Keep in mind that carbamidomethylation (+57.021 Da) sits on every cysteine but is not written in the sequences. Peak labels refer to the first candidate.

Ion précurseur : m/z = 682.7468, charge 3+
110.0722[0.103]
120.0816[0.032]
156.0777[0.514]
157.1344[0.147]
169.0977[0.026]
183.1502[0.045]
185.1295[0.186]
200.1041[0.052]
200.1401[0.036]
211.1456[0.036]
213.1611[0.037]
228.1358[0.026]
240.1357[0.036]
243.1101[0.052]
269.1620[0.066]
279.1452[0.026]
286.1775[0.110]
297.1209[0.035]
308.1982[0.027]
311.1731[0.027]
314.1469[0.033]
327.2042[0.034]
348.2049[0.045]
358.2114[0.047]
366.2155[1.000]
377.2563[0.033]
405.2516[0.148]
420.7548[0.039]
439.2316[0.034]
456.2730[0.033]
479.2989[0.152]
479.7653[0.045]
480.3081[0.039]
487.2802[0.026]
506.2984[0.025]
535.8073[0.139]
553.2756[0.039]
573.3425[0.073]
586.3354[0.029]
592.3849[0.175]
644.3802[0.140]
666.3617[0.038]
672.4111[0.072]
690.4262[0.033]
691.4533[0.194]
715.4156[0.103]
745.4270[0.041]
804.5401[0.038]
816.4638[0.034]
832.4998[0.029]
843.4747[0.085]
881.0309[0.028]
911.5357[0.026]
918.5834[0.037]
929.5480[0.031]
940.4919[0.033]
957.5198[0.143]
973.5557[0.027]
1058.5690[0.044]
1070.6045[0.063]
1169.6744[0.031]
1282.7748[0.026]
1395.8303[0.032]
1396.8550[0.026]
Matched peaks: {"156.08": "y1", "269.16": "y2", "366.22": "y3", "479.30": "y4", "592.38": "y5", "691.45": "y6", "804.54": "y7", "918.58": "y8", "832.50": "y16++", "881.03": "y17++", "185.13": "b2", "286.18": "b3", "690.43": "b7", "929.55": "b10", "348.20": "y3-H2O", "672.41": "b7-H2O", "911.54": "b10-H2O", "157.13": "a2", "169.10": "int(PA)", "183.15": "int(PL-CO)", "200.10": "int(AQ)", "200.14": "int(NL-CO)", "211.15": "int(PL)", "213.16": "int(LV)", "228.14": "int(NL)", "240.14": "int(PAA)", "243.11": "int(QN)", "308.20": "int(PPL)", "311.17": "int(PAAA)", "314.15": "int(AQN)", "327.20": "int(NLV)", "405.25": "int(PPPL)", "439.23": "int(PAAAQ)", "553.28": "int(PAAAQN)", "573.34": "int(PPPLPA)", "110.07": "Imm-H"}
Peptide: ALTPPPLPAAAQNLVLIPLH (confidence 99%)
Formula: C97H160N24O24 | From protein: Deoxyribonuclease-1-like 2 (DNASE1L2, Q92874) | Residues the ladder does not order: A1-L2, P5-L7, P8-A10, A11-Q12

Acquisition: Derived from Homo sapiens. Tandem mass spectra were obtained by HCD.